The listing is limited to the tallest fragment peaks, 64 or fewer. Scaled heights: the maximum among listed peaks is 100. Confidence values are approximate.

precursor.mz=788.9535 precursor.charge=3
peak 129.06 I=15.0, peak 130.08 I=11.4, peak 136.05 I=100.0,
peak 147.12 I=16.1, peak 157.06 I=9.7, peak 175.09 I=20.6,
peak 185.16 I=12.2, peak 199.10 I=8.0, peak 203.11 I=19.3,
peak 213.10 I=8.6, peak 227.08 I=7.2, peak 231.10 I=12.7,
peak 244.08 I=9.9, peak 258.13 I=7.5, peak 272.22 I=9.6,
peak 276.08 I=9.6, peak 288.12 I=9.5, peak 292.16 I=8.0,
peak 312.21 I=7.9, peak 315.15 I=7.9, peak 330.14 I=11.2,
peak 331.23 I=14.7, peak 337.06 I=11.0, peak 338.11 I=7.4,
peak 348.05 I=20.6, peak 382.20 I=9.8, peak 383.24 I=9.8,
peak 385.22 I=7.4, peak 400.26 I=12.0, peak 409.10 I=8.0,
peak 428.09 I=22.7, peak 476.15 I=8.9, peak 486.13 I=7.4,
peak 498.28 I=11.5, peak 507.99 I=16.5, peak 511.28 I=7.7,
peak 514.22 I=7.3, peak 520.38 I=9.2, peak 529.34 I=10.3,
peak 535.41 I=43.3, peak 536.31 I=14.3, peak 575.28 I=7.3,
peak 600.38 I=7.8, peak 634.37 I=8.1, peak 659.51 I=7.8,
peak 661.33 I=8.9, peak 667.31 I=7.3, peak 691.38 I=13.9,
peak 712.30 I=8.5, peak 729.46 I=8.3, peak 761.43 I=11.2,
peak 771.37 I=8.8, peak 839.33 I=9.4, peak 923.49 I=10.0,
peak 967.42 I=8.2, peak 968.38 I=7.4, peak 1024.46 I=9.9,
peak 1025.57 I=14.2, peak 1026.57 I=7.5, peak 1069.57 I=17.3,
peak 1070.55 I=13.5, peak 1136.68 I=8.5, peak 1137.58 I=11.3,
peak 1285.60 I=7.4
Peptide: no peptide assigned

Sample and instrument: The origin of the sample is Mus musculus. Run on Orbitrap Fusion Lumos. The fragment scans are low resolution (about ±0.5 m/z).